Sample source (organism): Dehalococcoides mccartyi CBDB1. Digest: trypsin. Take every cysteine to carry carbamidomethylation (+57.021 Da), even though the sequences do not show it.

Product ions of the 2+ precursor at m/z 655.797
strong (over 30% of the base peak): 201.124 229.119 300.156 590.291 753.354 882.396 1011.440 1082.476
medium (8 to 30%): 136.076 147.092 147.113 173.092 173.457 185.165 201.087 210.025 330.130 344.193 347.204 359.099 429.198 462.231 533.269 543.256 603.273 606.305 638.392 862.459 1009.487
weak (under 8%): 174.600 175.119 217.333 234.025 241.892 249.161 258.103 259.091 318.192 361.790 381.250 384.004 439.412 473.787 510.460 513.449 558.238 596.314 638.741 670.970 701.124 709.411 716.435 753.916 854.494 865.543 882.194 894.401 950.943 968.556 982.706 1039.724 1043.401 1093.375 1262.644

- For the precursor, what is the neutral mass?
  It comes to 1309.579 Da, via (m/z − 1.00728) × 2.

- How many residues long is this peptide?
  Its length is 12 residues.

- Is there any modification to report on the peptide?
  No modification to report.

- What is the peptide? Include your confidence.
  DLAEEYGADTAR
Chance of being right: 0.99

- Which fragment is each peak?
  175.119 = y1, 347.204 = y3, 462.231 = y4, 533.269 = y5, 590.291 = y6, 753.354 = y7, 882.396 = y8, 1011.440 = y9, 1082.476 = y10, 229.119 = b2, 300.156 = b3, 429.198 = b4, 558.238 = b5, 201.124 = a2, 173.092 = TA internal, 201.087 = AE internal, 259.091 = EE internal, 330.130 = AEE internal, 136.076 = imm Y

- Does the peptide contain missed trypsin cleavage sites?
  There are none.

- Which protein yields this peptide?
  Hydrogenase subunit HymC (cbdbA848, A0A916KMH7), residues 106 to 117.

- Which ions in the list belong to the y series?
  y1, y3, y4, y5, y6, y7, y8, y9 and y10.